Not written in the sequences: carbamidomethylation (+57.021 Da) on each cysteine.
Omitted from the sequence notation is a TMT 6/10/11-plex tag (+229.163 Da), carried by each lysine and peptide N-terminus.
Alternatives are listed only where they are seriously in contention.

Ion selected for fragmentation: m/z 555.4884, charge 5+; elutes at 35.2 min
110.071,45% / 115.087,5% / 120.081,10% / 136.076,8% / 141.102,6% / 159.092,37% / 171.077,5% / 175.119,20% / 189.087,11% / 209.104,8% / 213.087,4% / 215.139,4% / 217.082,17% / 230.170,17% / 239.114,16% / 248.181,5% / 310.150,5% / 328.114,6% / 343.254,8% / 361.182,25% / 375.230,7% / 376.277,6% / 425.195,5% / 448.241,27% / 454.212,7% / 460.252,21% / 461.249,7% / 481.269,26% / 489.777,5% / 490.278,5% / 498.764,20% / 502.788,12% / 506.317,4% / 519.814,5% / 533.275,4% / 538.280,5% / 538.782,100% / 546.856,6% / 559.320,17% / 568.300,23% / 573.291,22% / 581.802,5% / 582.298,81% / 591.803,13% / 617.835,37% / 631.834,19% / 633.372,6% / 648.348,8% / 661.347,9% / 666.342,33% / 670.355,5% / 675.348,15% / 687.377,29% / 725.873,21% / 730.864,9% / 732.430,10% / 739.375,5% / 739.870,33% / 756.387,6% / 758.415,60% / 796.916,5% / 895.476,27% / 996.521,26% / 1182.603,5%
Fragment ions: 110.07 is imm H, 136.08 is imm Y, 159.09 is imm W, 175.12 is y1, 189.09 is internal SE-CO, 209.10 is internal HA, 213.09 is internal PD, 217.08 is internal SE, 230.17 is cleaved tag, 239.11 is internal TH, 310.15 is internal THA, 328.11 is internal PDD, 343.25 is b1, 361.18 is y3, 375.23 is b4(2+), 425.20 is internal WTH, 448.24 is y8(2+), 460.25 is y4, 481.27 is b6(2+), 498.76 is y9(2+), 506.32 is b2, 538.28 is internal LWTH, 538.78 is b7(2+), 559.32 is y5, 573.29 is b8-H2O(2+), 582.30 is b8(2+), 591.80 is y10(2+), 631.83 is b9(2+), 648.35 is y11(2+), 666.34 is b10-H2O(2+), 670.36 is y6-NH3, 675.35 is b10(2+), 687.38 is y6, 730.86 is b11-H2O(2+), 732.43 is b4-NH3, 739.87 is b11(2+), 756.39 is y13(2+), 758.42 is y7, 796.92 is y14-H2O(2+), 895.48 is y8, 996.52 is y9, 1182.60 is y10
Putative peptide: IYSRPDDSVSELWTHAQVVGER
Match confidence: almost certain
Molecular formula: C119[13C]4H190N33[15N]O39; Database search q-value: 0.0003; Source protein: Retinol-binding protein 3 (RBP3, P10745); Location: 1111-1132; Protein's organism: Homo sapiens; Order not shown by the fragments: S3-R4, P5-D6, G20-E21

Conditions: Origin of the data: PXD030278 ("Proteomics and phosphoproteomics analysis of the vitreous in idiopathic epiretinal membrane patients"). Biological source: Homo sapiens. The study characterizes the vitreous proteome and phosphoproteome of patients with idiopathic epiretinal membrane, compared with patients with idiopathic macular hole as controls, to find fibrosis-related biomarkers and therapeutic targets. Samples were TMT-labelled and pooled, with parallel reaction monitoring used for verification. Peptides were generated by digestion with trypsin. Peptides were fragmented with HCD and the spectra were recorded on Orbitrap Exploris 480.